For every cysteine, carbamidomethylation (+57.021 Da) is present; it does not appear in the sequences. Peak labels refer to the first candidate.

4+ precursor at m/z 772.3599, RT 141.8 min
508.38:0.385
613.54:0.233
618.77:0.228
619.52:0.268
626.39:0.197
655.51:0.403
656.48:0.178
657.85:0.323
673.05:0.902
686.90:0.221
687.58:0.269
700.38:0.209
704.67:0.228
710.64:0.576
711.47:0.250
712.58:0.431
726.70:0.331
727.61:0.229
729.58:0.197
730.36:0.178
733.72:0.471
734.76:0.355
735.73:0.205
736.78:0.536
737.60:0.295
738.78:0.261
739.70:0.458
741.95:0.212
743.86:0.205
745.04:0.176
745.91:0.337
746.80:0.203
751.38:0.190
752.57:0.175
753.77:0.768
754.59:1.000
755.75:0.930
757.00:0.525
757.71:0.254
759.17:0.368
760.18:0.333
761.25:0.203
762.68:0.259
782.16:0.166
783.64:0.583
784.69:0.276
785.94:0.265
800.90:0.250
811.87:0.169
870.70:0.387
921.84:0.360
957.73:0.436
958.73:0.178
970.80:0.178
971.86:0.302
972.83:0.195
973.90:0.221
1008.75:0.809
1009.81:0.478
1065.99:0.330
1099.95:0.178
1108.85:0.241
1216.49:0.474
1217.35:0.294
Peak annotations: y3 at 508.38, y4 at 655.51, y4 13C at 656.48, y5 at 726.70, b6 at 754.59, y6 at 783.64, y6 13C at 784.69, y7 at 870.70, y8 at 957.73, y8 13C at 958.73, b16 2+ at 973.90
Plausible peptides: {"FSTFDRDQ(deam)DLFVQNCAALSSGAFWFR": 0.55, "FSTFDRDQDLFVQ(deam)NCAALSSGAFWFR": 0.15, "FSTFDR(cit)DQDLFVQNCAALSSGAFWFR": 0.05, "other": 0.25}
These differ only in where the modification sits.

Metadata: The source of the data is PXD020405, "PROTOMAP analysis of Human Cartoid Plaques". The sample was sourced from Homo sapiens. Conditions of this sample: material: carotid atherosclerotic plaque tissue; clinical group: carotid atherosclerosis; method: SDS-PAGE in-gel tryptic digest, label-free LC-MS/MS; fraction: gel band 8. Digestion: trypsin. These are CID spectra. MS2 resolution: low (0.5 m/z tolerance).